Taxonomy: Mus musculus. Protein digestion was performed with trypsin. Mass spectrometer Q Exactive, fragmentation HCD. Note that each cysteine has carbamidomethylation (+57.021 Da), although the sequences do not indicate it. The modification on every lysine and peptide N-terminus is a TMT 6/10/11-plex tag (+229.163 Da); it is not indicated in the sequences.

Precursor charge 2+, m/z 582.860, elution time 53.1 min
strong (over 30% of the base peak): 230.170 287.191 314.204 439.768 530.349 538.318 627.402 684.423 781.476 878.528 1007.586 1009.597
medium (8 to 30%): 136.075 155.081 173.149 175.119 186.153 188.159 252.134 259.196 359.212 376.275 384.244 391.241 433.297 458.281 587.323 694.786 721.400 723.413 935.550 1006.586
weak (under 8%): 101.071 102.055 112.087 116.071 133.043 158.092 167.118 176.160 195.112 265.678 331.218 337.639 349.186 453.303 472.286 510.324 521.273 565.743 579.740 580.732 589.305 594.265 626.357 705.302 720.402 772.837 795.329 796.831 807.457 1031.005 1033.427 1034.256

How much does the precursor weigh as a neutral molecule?
The calculation (m/z − 1.00728) × 2 returns 1163.705 Da.

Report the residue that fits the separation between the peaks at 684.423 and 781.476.
The residue mass of proline (P) is 97.053, which matches the gap of 97.053.

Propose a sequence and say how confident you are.
GPPGPPGK (secure, 99%)

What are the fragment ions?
{"tag ion": 230.170, "b1": 287.191, "y7^2": 439.768, "y4": 627.402, "y7": 878.528, "y6": 781.476, "y5": 684.423, "y3": 530.349, "y4^2": 314.204, "b4": 538.318, "b2": 384.244, "a1": 259.196, "internal PG": 155.081, "y6^2": 391.241, "y1": 376.275, "internal PPG": 252.134, "y2": 433.297, "a4": 510.324, "a3": 453.303, "internal PPGP": 349.186, "internal PP-CO": 167.118, "internal PP": 195.112}

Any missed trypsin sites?
Zero missed sites.